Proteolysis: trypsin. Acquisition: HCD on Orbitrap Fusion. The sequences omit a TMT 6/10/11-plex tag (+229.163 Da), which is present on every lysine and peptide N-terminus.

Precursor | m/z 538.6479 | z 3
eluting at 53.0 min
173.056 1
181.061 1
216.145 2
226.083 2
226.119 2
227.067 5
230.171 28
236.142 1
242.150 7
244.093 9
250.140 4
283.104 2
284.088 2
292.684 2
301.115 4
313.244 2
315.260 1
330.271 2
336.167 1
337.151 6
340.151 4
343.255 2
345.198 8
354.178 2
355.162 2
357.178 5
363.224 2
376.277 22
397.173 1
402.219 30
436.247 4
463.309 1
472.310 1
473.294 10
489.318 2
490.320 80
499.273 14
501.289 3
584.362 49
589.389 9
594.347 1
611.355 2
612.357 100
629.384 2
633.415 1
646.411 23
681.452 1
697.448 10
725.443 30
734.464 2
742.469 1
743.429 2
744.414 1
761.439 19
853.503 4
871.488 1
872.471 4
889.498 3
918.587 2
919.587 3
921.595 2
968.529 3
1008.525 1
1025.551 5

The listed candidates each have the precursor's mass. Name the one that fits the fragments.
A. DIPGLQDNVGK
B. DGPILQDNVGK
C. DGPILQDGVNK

C, namely DGPILQDGVNK.

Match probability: 0.99
Fragment assignments: b4 = 612.357, y2 = 490.320, a4 = 584.362, b5 = 725.443, b2 = 402.219, tag ion = 230.171, y4 = 646.411, y1 = 376.277, y5 = 761.439, b3 = 499.273, a5 = 697.448, y2-NH3 = 473.294, int(QD) = 244.093, y3 = 589.389, b1 = 345.198, int(LQ) = 242.150, b8 = 1025.551, int(LQD) = 357.178, y6-NH3 = 872.471, int(QDG) = 301.115, y6-H2O 2+ = 436.247, b6 = 853.503, b7 = 968.529, y6 = 889.498, y5-H2O = 743.429, y4-NH3 = 629.384, y2-H2O = 472.310, y5-NH3 = 744.414, b4-H2O = 594.347, y6-H2O = 871.488, int(DG) = 173.056, b8-NH3 = 1008.525